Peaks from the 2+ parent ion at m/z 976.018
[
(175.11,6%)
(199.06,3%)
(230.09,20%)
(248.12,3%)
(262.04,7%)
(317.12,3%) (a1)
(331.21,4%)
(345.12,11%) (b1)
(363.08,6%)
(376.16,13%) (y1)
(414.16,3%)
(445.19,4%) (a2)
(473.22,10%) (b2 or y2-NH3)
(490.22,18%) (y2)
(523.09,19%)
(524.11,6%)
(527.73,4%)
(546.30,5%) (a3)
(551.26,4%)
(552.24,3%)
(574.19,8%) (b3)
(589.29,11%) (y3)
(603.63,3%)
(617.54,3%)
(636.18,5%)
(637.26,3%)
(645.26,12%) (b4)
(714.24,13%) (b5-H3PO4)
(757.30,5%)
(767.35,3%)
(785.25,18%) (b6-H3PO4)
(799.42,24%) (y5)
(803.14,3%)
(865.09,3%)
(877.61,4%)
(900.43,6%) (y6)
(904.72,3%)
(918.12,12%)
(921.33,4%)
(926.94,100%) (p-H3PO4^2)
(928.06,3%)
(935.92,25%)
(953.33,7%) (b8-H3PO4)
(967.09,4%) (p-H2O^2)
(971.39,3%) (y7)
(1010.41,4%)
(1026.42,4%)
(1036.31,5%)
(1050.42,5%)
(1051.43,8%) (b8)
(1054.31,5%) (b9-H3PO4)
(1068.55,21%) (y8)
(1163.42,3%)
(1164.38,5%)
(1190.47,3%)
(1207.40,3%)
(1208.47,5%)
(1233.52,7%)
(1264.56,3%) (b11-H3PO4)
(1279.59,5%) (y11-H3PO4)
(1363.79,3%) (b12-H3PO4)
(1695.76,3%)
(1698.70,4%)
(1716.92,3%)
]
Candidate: [TMT6plex]-DQTAS[Phospho]APATPLVNK[TMT6plex]
P(correct): 0.90
Also possible: [TMT6plex]-DQTASAPAT[Phospho]PLVNK[TMT6plex] (0.10)
Chemical formula: C76[13C]8H142N19[15N]2O29P
Bond coverage: 10 of 13
Protein: Cordon-bleu protein-like 1 (COBLL1, Q53SF7)
Protein positions: 252-265
Taxon: Homo sapiens
Observed mass: 1950.021 Da
Order taken from the database: Q2-T3, S5-A6, P10-L11

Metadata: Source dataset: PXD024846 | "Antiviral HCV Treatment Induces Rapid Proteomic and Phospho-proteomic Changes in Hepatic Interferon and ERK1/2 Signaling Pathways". Organism of origin: Homo sapiens. Conditions of this sample: material: liver biopsy; clinical group: chronic hepatitis C virus infection; treatment: before and after direct-acting antiviral therapy mixed in TMT plex. The mass spectrometer was Orbitrap Fusion. Fragments were measured at unit resolution, so match them within 0.5 m/z.